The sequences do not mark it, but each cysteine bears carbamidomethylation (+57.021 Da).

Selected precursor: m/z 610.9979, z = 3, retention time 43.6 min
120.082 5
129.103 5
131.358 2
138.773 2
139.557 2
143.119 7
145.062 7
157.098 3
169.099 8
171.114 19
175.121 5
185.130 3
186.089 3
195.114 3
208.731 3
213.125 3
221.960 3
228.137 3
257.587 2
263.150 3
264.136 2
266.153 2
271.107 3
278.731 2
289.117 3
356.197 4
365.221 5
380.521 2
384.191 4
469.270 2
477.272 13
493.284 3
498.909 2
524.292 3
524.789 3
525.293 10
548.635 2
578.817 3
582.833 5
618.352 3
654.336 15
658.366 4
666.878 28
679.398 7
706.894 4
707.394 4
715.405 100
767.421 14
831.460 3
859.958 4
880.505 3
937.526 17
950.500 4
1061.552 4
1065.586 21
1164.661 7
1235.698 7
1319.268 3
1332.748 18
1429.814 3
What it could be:
#1 LGSGSPPAVQGLLEHNVR [99%]
Backbone bonds with an ion: 12 of 17 | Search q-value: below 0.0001 | Measured neutral mass: 1829.972 Da
Fragment matches: 715.405: y13++ | 666.878: y12++ | 1065.586: y9 | 171.114: b2 | 1332.748: y12 | 937.526: y8 | 654.336: y5 | 767.421: y6 | 525.293: y4 | 169.099: int. PA | 145.062: int. GS | 1235.698: y11 | 143.119: a2 | 1164.661: y10 | 175.121: y1 | 582.833: y10++ | 365.221: int. PPAV | 707.394: y13-NH3++ iso1 | 706.894: y13-NH3++ | 356.197: int. AVQG | 658.366: y12-NH3++ | 384.191: b5-H2O | 195.114: int. PP | 289.117: int. GSGS | 880.505: y7 | 493.284: int. LLEH | 263.150: y4++ | 228.137: int. VQ | 524.789: y9-NH3++ | 1429.814: y13 | 524.292: y9-H2O++ | 618.352: y11++ | 186.089: int. QG | 469.270: y8++ | 266.153: int. PPA

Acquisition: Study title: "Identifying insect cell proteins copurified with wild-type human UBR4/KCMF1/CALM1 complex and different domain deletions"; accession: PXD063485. The specimen is from Trichoplusia ni. Complexes overexpressed in High Five cells, purified by HisTrap and size-exclusion chromatography; in-solution urea denaturation, DTT/IAA, digestion with trypsin, LysC or AspN (semi-specific N-terminal search); Orbitrap Exploris 480. The sample: strain: High Five cells; material: purified recombinant human UBR4/KCMF1/CALM1 complex with copurified insect proteins; extract: HisTrap affinity and size-exclusion purification. The peptides result from digestion with trypsin. Precursors were fragmented using HCD; instrument: Orbitrap Exploris 480.